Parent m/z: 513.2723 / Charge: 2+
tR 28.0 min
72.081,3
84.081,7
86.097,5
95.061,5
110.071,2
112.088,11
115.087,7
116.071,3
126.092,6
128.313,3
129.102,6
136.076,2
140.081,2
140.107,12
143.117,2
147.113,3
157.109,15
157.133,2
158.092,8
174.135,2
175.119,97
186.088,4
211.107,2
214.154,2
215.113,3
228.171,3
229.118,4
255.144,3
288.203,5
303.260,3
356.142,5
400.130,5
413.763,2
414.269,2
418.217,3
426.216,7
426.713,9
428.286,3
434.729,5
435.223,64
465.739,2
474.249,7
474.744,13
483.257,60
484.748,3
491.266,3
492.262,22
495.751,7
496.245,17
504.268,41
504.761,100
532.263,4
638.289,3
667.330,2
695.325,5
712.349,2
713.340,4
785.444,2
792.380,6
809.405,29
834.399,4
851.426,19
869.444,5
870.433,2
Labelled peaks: 175.119 = y1 | 869.444 = y6 | 435.223 = y6²⁺ | 418.217 = b3 | 532.263 = b4 | 695.325 = b5 | 851.426 = b6 | 426.216 = b6²⁺ | 157.109 = y1-H2O | 158.092 = y1-NH3 | 426.713 = y6-NH3²⁺ | 834.399 = b6-NH3 | 667.330 = a5 | 504.268 = p-H2O²⁺ | 504.761 = p-NH3²⁺ | 112.088 = imm(R-NH3) | 136.076 = imm(Y)
Peptide call: RNFNYRR
Reliability: highly likely
Runners-up: n/a
Mods: none | Theoretical neutral mass: 1024.5315 Da | Share of listed intensity explained: 56% | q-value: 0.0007 | Protein: Y-box-binding protein 1 (YBX1, P67809) | Taxon: Homo sapiens

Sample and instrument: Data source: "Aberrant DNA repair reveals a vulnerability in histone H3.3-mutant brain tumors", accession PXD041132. The sample under study is from Homo sapiens. The sample: strain: U2OS; material: cells (histone gel bands from total extract). The protease here was trypsin. Acquisition: HCD on Q Exactive HF.